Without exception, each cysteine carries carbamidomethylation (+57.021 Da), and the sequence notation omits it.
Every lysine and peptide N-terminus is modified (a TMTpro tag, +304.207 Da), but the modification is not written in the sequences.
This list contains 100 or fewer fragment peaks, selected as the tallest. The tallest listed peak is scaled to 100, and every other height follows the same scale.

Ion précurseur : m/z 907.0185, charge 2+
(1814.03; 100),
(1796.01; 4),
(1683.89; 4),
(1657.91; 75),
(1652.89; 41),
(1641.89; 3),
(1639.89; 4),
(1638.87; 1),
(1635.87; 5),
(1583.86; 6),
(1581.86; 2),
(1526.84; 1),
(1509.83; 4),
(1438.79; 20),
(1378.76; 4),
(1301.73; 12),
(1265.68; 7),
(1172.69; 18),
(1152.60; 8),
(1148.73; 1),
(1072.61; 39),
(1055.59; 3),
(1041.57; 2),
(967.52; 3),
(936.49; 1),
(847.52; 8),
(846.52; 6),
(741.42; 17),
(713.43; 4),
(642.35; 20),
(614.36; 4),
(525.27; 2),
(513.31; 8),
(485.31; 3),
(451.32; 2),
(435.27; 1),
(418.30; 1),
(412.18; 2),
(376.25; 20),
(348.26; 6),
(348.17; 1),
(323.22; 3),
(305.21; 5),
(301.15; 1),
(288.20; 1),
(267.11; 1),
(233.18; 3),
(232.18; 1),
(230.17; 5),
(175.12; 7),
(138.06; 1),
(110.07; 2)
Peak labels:
175.12	y(1) +R
288.20	y(2) +I
435.27	y(3) +F
846.52	y(7)
1072.61	y(9) +PE
376.25	b(1) +A
513.31	b(2) +H
642.35	b(3) +E
741.42	b(4) +V
967.52	b(6) +PE
1152.60	b(8) +GQ
1265.68	b(9) +L
1378.76	b(10) +L
1055.59	y(9)-NH3
348.26	a(1)
485.31	a(2)
614.36	a(3)
713.43	a(4)
412.18	PEGQ internal
525.27	PEGQL internal
110.07	immonium H
305.21	tag ion
Best candidate: AHEVPEGQLLFIR
Conf.: 0.99
Other contenders: none found
Formula: C77[13C]7H134N20[15N]2O22
Matched intensity: 34%
Cleavages seen: 10 of 12
From protein: Collagen alpha-1(XVIII) chain (COL18A1, A0A9F2WEF8)
Organism: Python bivittatus
Stretches of unproven order: P5-E6, G7-Q8

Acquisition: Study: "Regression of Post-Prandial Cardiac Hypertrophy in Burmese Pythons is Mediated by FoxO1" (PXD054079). The sample derives from Python bivittatus. Sample conditions: material: heart ventricle tissue; mixed: pooled feeding timepoints (TMT multiplex). Proteins were subjected to digestion with trypsin. These spectra were measured on Q Exactive HF-X. Processing: isotope clusters collapsed and converted to charge 1; other peaks left as measured.